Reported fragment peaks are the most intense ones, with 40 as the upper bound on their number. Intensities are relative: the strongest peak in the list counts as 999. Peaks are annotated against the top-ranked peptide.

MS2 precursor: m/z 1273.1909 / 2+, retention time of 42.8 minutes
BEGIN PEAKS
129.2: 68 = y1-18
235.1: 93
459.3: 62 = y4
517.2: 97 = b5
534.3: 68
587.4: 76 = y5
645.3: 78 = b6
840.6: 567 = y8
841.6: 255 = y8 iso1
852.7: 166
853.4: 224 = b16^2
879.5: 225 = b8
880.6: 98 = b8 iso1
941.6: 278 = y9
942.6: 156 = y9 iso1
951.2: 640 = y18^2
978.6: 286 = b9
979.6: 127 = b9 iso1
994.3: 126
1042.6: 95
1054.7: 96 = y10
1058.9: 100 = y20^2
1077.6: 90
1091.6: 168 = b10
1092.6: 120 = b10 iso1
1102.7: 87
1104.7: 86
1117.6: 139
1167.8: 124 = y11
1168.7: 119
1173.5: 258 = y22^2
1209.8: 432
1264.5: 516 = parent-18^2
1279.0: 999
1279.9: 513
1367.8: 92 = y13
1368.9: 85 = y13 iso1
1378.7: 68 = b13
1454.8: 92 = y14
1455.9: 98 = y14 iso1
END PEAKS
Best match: AETQSQPHVLSAELLTPGVQGVRK - 99%
Chemical formula: C110H185N33O36
Theoretical neutral mass: 2544.3660 Da
Precursor error: +0.5 ppm
Explained intensity: 63%
Bond coverage: 14 of 23
Observed mass: 2544.367 Da
Residues the ladder does not order: A1-E2, T3-Q4, P7-H8, A12-E13, P17-V19, G21-K24

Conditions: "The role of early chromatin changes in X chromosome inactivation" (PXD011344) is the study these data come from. Species: Mus musculus. Sample conditions: strain: TX1072 female embryonic stem cell line or derived clone; material: embryonic stem cell nuclear extract; extract: anti-FLAG immunoprecipitation, on-bead digest. The enzyme used for digestion was trypsin. The fragmentation method was HCD, and the measurements were made on Orbitrap Fusion. Fragment masses are of low resolution, good to about 0.5 m/z.